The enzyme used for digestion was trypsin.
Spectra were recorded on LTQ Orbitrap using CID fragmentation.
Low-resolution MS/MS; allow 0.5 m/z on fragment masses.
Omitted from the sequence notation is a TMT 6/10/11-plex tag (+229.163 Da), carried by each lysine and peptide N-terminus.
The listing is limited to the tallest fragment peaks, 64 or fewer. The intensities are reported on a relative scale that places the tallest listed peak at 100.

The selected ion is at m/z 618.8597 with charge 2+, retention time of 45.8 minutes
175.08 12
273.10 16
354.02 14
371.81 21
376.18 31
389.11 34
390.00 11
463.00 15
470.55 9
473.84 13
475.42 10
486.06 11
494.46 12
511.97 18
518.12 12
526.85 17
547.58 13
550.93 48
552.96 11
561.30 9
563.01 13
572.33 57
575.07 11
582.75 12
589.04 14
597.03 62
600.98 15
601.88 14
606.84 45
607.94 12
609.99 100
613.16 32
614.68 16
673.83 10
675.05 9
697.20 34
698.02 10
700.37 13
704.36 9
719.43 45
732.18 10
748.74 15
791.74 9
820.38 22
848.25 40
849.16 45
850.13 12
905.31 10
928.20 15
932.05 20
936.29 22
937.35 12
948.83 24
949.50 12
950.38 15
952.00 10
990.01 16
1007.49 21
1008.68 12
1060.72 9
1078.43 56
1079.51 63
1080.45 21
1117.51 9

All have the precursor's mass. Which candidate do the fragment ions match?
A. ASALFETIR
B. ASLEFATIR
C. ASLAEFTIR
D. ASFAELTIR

Candidate A.

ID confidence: very strong, 99%
Ions assigned: 175.08 (y1 +R), 389.11 (y3 +TI), 518.12 (y4 +E), 849.16 (y7 +ALF), 936.29 (y8 +S), 572.33 (b4), 719.43 (b5 +F), 848.25 (b6 +E), 949.50 (b7 +T), 273.10 (a1), 609.99 (p-H2O++), 390.00 (y3 iso1), 850.13 (y7 iso1), 937.35 (y8 iso1)